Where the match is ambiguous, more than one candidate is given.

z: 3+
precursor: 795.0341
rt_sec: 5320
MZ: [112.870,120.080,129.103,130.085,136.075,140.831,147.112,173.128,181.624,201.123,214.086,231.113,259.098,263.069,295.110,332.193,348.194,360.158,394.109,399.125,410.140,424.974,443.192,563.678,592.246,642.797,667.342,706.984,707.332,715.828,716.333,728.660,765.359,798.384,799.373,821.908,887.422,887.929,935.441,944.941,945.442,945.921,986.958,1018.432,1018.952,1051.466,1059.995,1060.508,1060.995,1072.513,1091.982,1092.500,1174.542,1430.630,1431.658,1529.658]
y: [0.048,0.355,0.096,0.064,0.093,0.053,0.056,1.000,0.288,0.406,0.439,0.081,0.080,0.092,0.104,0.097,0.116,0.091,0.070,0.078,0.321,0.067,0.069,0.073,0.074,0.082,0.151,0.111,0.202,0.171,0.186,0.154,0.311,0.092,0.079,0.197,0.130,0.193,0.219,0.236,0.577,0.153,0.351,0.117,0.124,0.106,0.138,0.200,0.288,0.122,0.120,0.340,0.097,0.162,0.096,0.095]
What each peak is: imm. F (120.080) | y1-H2O (129.103) | y1-NH3 (130.085) | y1 (147.112) | a2 (173.128) | b2 (201.123) | internal-M(+15.99)D (263.069) | internal-FM(+15.99) (295.110) | y3 (332.193) | b3 (348.194) | internal-DML (360.158) | internal-M(+15.99)DM (394.109) | internal-FM(+15.99)D (410.140) | b5-H2O (592.246) | y11-NH3++ (642.797) | y6 (667.342) | y12++ (715.828) | y12++ isotope (716.333) | y13++ (765.359) | y7 (798.384) | y14++ (821.908) | y15++ (887.422) | y15++ isotope (887.929) | y8 (935.441) | y16++ (944.941) | y18-CH4SO++ (1059.995) | y9 (1072.513) | y18++ (1091.982) | y12 (1430.630)
What it could be:
1. TVFM(+15.99)DMLVEQTHHMSTFNAK (99%)
Modified residues: oxidation on M4
Calculated monoisotopic mass: 2382.0807 Da
Cleavages seen: 13 of 19
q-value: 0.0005
Neutral mass: 2382.080 Da
Order not shown by the fragments: T1-V2, E9-T11, S15-F17, N18-A19

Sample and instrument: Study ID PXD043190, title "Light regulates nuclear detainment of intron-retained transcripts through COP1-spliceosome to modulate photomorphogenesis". Sample organism: Arabidopsis thaliana. Immunoprecipitation of tagged DCS proteins, on-bead Lys-C/trypsin digestion, StageTip cleanup; Easy-nLC 1200 with a 35 cm C18 column, 75 min gradient; Orbitrap Eclipse DDA with HCD fragmentation and ion-trap MS2. The protease used was trypsin. Fragmentation: HCD.